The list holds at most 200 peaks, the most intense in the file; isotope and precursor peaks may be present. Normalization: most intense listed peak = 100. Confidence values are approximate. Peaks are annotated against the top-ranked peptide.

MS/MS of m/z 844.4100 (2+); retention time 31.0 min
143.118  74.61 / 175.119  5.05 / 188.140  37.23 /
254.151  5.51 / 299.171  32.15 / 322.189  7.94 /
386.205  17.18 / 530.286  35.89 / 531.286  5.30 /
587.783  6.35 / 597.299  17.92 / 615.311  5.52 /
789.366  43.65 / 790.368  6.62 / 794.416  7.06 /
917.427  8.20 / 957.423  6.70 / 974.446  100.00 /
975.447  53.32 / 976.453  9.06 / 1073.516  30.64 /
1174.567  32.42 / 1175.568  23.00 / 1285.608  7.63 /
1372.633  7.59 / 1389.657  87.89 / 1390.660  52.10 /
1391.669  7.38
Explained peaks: y1 +R 175.12, y2 +F 322.19, y4 +AH 530.29, y7 +GSD 789.37, y8 +Q 917.43, y9 +G 974.45, y10 +V 1073.52, y11 +T 1174.57, y11++ 587.78, y13 +SQ 1389.66, b2 +[+57.0215]-IQ 299.17, b3 +S 386.21, b5 +QT 615.31, y9-NH3 957.42, y13-NH3 1372.63, b5-H2O 597.30, a1 143.12, y4 M+1 531.29, y7 M+1 790.37, y9 M+1 975.45, y9 M+2 976.45, y11 M+1 1175.57, y13 M+1 1390.66, y13 M+2 1391.67
Putative peptide: [+57.0215]-IQSQTVGQGSDAHFR
How sure: moderate, 70%
Other contenders: nothing close
Precursor neutral mass: 1686.805 Da

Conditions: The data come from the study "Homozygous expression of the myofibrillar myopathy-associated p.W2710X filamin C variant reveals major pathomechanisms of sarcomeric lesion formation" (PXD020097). The sample was obtained from Mus musculus. Conditions of this sample: material: soleus muscle fiber sarcoplasm, laser-microdissected; extract: tryptic digest. The protein sample was treated with trypsin for digestion. What were the spectra measured on? Q Exactive.